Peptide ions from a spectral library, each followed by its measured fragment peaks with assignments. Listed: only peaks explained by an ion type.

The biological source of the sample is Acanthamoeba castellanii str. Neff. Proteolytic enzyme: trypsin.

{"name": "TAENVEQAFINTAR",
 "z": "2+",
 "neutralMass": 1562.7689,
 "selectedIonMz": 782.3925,
 "mass": [101.072, 102.056, 120.081, 145.097, 173.092, 175.119, 214.119, 226.083, 244.092, 246.156, 302.134, 343.163, 347.206, 399.153, 416.178, 444.220, 460.255, 461.248, 487.251, 498.221, 515.246, 574.331, 721.400, 792.437, 903.474, 920.498, 1032.510, 1049.539, 1148.610, 1262.662, 1374.662],
 "height": [4, 5, 8, 13, 21, 13, 4, 4, 10, 4, 8, 4, 4, 5, 9, 4, 8, 14, 6, 6, 10, 13, 36, 41, 9, 54, 9, 100, 15, 14, 5],
 "ion": ["Q immonium", "E immonium", "F immonium", "a2", "b2", "y1", "internal NV", "internal EN-H2O", "internal EN", "y2", "b3", "internal ENV", "y3", "b4-NH3", "b4", "y4-NH3", "internal QAFI", "y4", "a5", "b5-NH3", "b5", "y5", "y6", "y7", "y8-NH3", "y8", "y9-NH3", "y9", "y10", "y11", "y12-NH3"]}
Match probability: 99%

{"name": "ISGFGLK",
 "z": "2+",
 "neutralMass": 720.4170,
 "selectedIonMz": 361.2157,
 "mass": [120.081, 129.102, 130.087, 147.113, 173.129, 201.124, 260.197, 262.119, 317.218, 349.151, 434.239, 444.227, 462.234, 464.289, 521.308, 590.331, 608.341],
 "height": [14, 9, 3, 9, 11, 7, 6, 6, 8, 10, 7, 3, 6, 5, 24, 5, 100],
 "ion": ["F immonium", "y1-H2O", "y1-NH3", "y1", "a2", "b2", "y2", "internal GFG", "y3", "internal SGFG", "a5", "b5-H2O", "b5", "y4", "y5", "y6-H2O", "y6"]}
Match probability: 99%

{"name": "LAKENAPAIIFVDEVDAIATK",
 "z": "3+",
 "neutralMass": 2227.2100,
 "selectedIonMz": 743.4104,
 "mass": [102.056, 120.081, 129.103, 147.113, 169.098, 185.129, 219.149, 233.166, 245.077, 247.144, 248.161, 261.160, 282.183, 319.198, 344.146, 398.221, 443.225, 454.763, 459.174, 503.320, 511.305, 618.345, 627.346, 717.414, 724.399, 795.437, 846.454, 891.485, 908.526, 961.482, 1021.591, 1060.553, 1207.626, 1320.691],
 "height": [4, 45, 10, 5, 5, 3, 14, 4, 5, 5, 11, 6, 4, 24, 4, 7, 4, 20, 3, 16, 5, 20, 15, 23, 6, 45, 17, 5, 66, 100, 26, 44, 37, 8],
 "ion": ["E immonium", "F immonium", "y1-H2O", "y1", "internal AP", "b2", "internal FV-CO", "internal IF-CO", "internal DE", "internal FV", "y2", "internal IF", "internal PAI", "y3", "internal VDE", "b8++", "internal AKEN", "b9++", "internal DEVD", "y5", "b10++", "y6", "b6", "y7", "b7", "b8", "y8", "b9-NH3", "b9", "y9", "b10", "y10", "y11", "y12"]}
Match probability: 99%

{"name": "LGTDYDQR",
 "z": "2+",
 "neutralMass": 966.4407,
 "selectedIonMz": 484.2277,
 "mass": [112.087, 136.076, 141.066, 143.118, 158.092, 159.077, 171.113, 175.119, 189.087, 199.072, 217.083, 251.102, 272.161, 279.097, 285.166, 286.151, 303.177, 401.179, 418.204, 564.245, 581.268, 696.294, 797.341, 836.354, 854.363],
 "height": [1, 8, 3, 6, 3, 3, 13, 11, 2, 2, 4, 4, 1, 3, 4, 10, 100, 3, 9, 1, 40, 27, 18, 35, 59],
 "ion": ["R-NH3 immonium", "Y immonium", "internal GT-H2O", "a2", "y1-NH3", "internal GT", "b2", "y1", "internal TD-CO", "internal TD-H2O", "internal TD", "internal DY-CO", "b3", "internal DY", "y2-H2O", "y2-NH3", "y2", "y3-NH3", "y3", "y4-NH3", "y4", "y5", "y6", "y7-H2O", "y7"]}
Match probability: 99%

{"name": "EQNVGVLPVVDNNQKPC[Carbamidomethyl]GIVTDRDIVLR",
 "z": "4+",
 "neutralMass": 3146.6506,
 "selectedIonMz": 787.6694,
 "mass": [102.056, 175.119, 197.129, 240.098, 258.109, 354.141, 372.150, 453.209, 510.230, 771.481, 1156.101, 1196.124, 1513.815, 1998.057, 2113.082, 2212.151, 2390.250, 2391.252, 2408.274, 2521.355, 2677.444],
 "height": [1, 1, 2, 3, 3, 6, 2, 3, 2, 1, 1, 1, 7, 5, 9, 13, 2, 9, 100, 27, 14],
 "ion": ["a1", "y1", "internal PV", "b2-H2O", "b2", "b3-H2O", "b3", "b4-H2O", "b5-H2O", "y6", "y20++", "y21-NH3++", "y13", "y17", "y18", "y19", "y21-H2O", "y21-NH3", "y21", "y22", "y24"]}
Match probability: 99%